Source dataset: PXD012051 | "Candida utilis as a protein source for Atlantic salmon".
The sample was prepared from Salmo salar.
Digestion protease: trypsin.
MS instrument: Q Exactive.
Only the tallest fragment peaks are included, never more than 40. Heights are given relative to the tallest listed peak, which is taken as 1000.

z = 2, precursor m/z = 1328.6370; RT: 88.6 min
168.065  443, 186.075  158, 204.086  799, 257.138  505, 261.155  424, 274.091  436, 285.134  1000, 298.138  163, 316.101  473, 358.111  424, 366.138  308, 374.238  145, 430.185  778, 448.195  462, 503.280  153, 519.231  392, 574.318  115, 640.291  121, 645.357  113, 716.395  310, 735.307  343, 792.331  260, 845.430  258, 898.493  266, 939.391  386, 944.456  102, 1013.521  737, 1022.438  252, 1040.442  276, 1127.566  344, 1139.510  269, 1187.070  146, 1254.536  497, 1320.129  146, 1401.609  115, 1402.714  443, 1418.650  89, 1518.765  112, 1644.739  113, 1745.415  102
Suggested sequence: HFYASEGFTVDFKNPAEAAAEINK
Reliability: very high
Modified residues: none
Chemical formula: C121H174N30O38
Theoretical neutral mass: 2655.2605 Da
Precursor mass error: -0.4 ppm
Explained intensity: 68%
Bonds covered: 19 of 23
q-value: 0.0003
Taxon: Salmo salar
Fragment ions:
mz,ion
285.134,b(2)
430.185,b(3)-H2O
1013.521,y(10)
257.138,a(2)
1254.536,b(11)
448.195,b(3)
1402.714,y(13)
261.155,y(2)
519.231,b(4)
939.391,b(8)
1127.566,y(11)
735.307,b(6)
716.395,y(7)
1040.442,b(9)
1139.510,b(10)
792.331,b(7)
845.430,y(8)
1022.438,b(9)-H2O
298.138,int PAE
503.280,y(4)
1320.129,p-NH3^2
374.238,y(3)
1401.609,b(12)
574.318,y(5)
645.357,y(6)